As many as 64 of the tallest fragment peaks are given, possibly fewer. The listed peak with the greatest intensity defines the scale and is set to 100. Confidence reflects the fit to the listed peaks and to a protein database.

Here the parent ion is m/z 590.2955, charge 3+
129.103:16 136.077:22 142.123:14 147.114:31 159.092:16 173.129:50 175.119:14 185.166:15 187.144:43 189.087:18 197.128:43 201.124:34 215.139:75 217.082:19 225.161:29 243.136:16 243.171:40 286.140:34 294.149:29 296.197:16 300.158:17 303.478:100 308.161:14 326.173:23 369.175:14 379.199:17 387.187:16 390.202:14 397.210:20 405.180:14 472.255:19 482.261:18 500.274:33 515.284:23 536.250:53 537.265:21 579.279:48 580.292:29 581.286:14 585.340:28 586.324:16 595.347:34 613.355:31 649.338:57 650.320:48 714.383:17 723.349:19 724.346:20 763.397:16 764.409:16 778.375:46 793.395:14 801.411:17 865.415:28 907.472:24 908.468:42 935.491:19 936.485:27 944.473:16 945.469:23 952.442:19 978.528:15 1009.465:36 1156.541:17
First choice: LTVADIFGSSEINQM[Oxidation]K
Posterior probability: 0.99
Theoretical neutral mass: 1767.8713 Da
Intensity explained: 47%
Cleavages seen: 11 of 15
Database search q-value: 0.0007
Protein match: Glutathione S transferase T1 (GstT1, Q7K0B6)
Residues: 165-180
Order not fixed by the main ion series: L1-T2, V3-D5, N13-Q14
Fragment annotation: 129.103 y1-H2O, 147.114 y1, 187.144 a2, 197.128 b2-H2O, 215.139 b2, 286.140 internal VAD, 294.149 y2, 296.197 b3-H2O, 300.158 internal ADI, 387.187 internal TVAD, 405.180 y3-NH3, 472.255 y4-CH4SO, 482.261 b5-H2O, 500.274 b5, 536.250 y4, 585.340 y5-CH4SO, 595.347 b6-H2O, 613.355 b6, 649.338 y5, 714.383 y6-CH4SO, 778.375 y6, 801.411 y7-CH4SO, 865.415 y7, 945.469 y9-CH4SO, 952.442 y8, 1009.465 y9, 1156.541 y10

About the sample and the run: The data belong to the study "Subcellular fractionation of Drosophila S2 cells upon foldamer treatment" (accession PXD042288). The sample material stems from Drosophila melanogaster. Peptides were generated by digestion with trypsin. Setup: Q Exactive HF, HCD.